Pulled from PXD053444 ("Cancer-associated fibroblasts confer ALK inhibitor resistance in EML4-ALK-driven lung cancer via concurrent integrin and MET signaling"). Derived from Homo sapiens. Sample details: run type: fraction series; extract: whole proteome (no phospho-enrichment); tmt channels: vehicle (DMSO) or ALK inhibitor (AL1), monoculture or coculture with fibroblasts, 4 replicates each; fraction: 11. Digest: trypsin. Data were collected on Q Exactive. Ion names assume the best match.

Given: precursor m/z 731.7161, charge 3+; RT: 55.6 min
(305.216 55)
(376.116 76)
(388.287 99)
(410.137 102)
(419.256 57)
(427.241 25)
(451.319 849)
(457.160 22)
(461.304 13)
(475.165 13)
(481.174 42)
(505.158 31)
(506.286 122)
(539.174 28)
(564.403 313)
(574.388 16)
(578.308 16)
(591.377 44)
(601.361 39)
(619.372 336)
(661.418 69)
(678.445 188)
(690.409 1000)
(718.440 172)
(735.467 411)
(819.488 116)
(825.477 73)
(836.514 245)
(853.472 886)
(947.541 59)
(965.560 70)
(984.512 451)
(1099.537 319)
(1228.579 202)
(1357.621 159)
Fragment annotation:
305.216	whole tag
376.116	MDE internal
410.137	YMD internal
419.256	b1
451.319	y1
475.165	DEET internal
481.174	AYMD internal
505.158	MDEE internal
506.286	b2
564.403	y2
591.377	a3
601.361	b3-H2O
619.372	b3
661.418	y3-NH3
678.445	y3
690.409	b4
718.440	y4-NH3
735.467	y4
819.488	y5-NH3
825.477	a5
836.514	y5
853.472	b5
947.541	y6-H2O
965.560	y6
984.512	b6
1099.537	b7
1228.579	b8
1357.621	b9
Leading candidate: [TMTpro]-NSIAYMDEETGNLK[TMTpro], 99%
Modifications: a TMTpro tag on the N-terminus and a TMTpro tag on K14
Calculated mass: 2192.1280 Da
Error: -0.7 ppm
Share of listed intensity explained: 97%
Backbone bonds with an ion: 13 of 13
Source protein: Collagen alpha-2(I) chain (COL1A2, P08123)
Order not shown by the fragments: none